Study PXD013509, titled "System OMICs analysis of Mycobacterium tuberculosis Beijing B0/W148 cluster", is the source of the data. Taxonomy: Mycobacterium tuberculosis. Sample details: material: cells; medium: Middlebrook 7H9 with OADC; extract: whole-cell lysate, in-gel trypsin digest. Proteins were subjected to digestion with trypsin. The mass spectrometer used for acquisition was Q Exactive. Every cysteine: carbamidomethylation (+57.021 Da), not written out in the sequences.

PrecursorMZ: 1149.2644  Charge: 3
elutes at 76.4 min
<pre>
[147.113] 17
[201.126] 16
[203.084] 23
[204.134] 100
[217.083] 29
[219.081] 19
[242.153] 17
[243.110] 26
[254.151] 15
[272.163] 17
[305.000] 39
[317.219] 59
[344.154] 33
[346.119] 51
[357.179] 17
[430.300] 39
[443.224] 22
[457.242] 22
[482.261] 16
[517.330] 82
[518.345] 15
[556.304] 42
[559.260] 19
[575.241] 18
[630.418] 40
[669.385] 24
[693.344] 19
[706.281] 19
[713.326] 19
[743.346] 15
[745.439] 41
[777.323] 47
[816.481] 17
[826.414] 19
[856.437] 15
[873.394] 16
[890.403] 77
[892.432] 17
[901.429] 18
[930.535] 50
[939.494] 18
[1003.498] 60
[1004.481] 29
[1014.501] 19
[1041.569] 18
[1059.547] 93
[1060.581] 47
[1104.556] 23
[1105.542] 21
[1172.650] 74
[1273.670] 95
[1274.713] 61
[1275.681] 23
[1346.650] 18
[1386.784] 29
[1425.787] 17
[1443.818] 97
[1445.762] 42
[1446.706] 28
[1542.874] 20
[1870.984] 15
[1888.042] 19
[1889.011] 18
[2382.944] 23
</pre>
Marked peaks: 147.113 y1; 203.084 b2; 204.134 y2; 217.083 SE internal; 219.081 M[Oxidation]A internal; 243.110 GGQ internal; 254.151 LTG-H2O internal; 272.163 LTG internal; 317.219 y3; 344.154 TGGQ internal; 357.179 LQD internal; 430.300 y4; 517.330 y5; 559.260 b5; 630.418 y6; 706.281 b6; 713.326 b7-CH4SO; 745.439 y7; 777.323 b7; 816.481 y8; 826.414 b8-CH4SO; 873.394 b8-NH3; 890.403 b8; 930.535 y9; 939.494 b9-CH4SO; 1003.498 b9; 1041.569 y10-H2O; 1059.547 y10; 1104.556 b10; 1172.650 y11; 1346.650 b13; 1386.784 y13; 1425.787 y14-H2O; 1443.818 y14; 1542.874 y15; 1870.984 y18-NH3
Best hit: AMLQDM[Oxidation]AILTGGQVISEEVGLTLENADLSLLGK (tentative, 60%) or AM[Oxidation]LQDMAILTGGQVISEEVGLTLENADLSLLGK (speculative, 35%)
Neutral mass: 3444.771 Da